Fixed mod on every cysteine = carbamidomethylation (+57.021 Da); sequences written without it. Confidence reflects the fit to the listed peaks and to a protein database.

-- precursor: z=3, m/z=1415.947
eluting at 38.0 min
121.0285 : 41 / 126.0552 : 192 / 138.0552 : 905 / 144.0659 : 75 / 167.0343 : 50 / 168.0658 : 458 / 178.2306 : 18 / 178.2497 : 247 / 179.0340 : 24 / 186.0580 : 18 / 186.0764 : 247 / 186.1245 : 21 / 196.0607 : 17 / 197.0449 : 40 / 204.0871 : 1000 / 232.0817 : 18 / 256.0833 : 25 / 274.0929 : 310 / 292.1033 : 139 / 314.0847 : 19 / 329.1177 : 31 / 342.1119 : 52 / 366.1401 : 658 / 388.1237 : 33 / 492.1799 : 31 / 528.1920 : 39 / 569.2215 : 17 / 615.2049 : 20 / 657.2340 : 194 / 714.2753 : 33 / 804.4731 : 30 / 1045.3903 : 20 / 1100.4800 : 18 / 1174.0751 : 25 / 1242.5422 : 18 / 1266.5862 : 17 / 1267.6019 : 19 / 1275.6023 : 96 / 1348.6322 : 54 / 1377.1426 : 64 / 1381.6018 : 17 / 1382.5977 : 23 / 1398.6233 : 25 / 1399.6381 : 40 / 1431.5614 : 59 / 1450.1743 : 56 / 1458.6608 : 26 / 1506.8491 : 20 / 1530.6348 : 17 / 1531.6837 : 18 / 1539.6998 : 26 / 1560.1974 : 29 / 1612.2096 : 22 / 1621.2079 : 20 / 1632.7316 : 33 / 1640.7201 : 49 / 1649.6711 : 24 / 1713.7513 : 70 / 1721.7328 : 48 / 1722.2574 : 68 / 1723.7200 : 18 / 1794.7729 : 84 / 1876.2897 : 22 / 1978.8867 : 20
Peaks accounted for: 342.1119 is y2, 615.2049 is y5, 714.2753 is y6, 1045.3903 is y9, 804.4731 is b8, 138.0552 is oxonium HexNAc fragment, 144.0659 is oxonium HexNAc fragment, 168.0658 is oxonium HexNAc-2H2O, 186.0764 is oxonium HexNAc-H2O, 204.0871 is oxonium HexNAc, 274.0929 is oxonium NeuAc-H2O, 292.1033 is oxonium NeuAc, 366.1401 is oxonium HexHexNAc, 528.1920 is oxonium Hex2HexNAc, 657.2340 is oxonium HexHexNAcNeuAc, 1174.0751 is Y0^2+, 1275.6023 is Y1^2+, 1348.6322 is Y1+Fuc^2+, 1377.1426 is Y2^2+, 1450.1743 is Y2+Fuc^2+, 186.1245 is internal GK
Assignment: LAGKPTHVN[+1897.6821]VSVVMAEVDGTCY via the M+1 peak, probable, 90%
Mods: an N-glycan of composition HexNAc4Hex4Fuc1NeuAc1 on N9; Elemental formula: C174H282N32O85S2; Bonds covered: 5 of 21; Organism: Homo sapiens

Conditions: Sample source (organism): Homo sapiens. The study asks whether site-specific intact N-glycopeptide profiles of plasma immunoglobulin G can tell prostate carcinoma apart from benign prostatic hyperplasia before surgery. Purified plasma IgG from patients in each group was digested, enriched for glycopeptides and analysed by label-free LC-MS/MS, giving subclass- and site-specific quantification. Experimental condition: material: blood plasma, purified IgG; clinical group: prostate carcinoma; extract: HILIC N-glycopeptide enrichment. Proteolysis: trypsin. Spectra were recorded on Orbitrap Fusion Lumos using HCD fragmentation.